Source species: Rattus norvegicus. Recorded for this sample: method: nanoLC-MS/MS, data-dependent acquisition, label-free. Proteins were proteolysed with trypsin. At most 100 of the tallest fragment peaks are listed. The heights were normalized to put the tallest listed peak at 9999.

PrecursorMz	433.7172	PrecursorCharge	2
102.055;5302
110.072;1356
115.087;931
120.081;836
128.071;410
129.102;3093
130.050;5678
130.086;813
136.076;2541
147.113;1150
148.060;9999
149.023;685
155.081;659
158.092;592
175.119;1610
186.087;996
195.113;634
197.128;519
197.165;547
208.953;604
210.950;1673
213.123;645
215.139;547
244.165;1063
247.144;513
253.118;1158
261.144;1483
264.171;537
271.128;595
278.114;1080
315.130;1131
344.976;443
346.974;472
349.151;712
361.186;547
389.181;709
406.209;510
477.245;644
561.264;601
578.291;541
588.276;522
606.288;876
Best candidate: KYNAELE
Confidence: 95%
Alternative assignments: none
Molecular formula: C38H59N9O14
Calculated monoisotopic mass: 865.4181 Da
Error: +2.0 ppm
Matched intensity: 60%
Measured neutral mass: 865.420 Da
Annotated peaks:
imm E: 102.055
y(1)-H2O: 130.050
imm Y: 136.076
y(1): 148.060
internal-NA-CO: 158.092
internal-NA: 186.087
y(2): 261.144
a(2): 264.171
internal-YN: 278.114
internal-NAE: 315.130
internal-YNA: 349.151
b(3)-NH3: 389.181
b(3): 406.209
b(4): 477.245
a(5): 578.291
b(5)-H2O: 588.276
b(5): 606.288